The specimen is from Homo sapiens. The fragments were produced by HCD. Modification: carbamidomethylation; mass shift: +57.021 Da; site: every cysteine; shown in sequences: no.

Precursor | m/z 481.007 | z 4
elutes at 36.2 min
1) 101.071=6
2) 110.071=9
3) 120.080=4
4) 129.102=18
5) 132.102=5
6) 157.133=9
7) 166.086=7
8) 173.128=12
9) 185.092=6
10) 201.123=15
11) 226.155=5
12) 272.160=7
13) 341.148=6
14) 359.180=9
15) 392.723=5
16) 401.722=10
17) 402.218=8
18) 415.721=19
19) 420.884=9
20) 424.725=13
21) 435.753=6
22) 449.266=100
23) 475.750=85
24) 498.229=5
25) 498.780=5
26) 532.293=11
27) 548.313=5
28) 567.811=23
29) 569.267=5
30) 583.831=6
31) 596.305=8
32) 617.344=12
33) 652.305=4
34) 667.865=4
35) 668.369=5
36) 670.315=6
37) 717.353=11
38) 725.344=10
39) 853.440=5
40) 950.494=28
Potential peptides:
1. QTQASATVAIPKEHHRF [99%]
Chemical formula: C84H133N27O25
Theoretical neutral mass: 1919.9966 Da
Protein match: Vigilin (HDLBP, Q00341)
Position in protein: 148-164
Organism: Homo sapiens
Observed mass: 1919.999 Da
Peak assignments: 101.071 [a1] | 110.071 [imm. H] | 120.080 [imm. F] | 166.086 [y1] | 173.128 [int(TV-CO)] | 201.123 [int(TV)] | 226.155 [int(PK)] | 272.160 [int(ATV)] | 341.148 [b3-NH3] | 475.750 [y7(2+)] | 498.229 [b5-H2O] | 532.293 [y8(2+)] | 567.811 [y9(2+)] | 569.267 [b6-H2O] | 596.305 [y4] | 617.344 [y10(2+)] | 667.865 [y11(2+)] | 668.369 [y11(2+) 13C] | 670.315 [b7-H2O] | 725.344 [y5] | 853.440 [y6] | 950.494 [y7]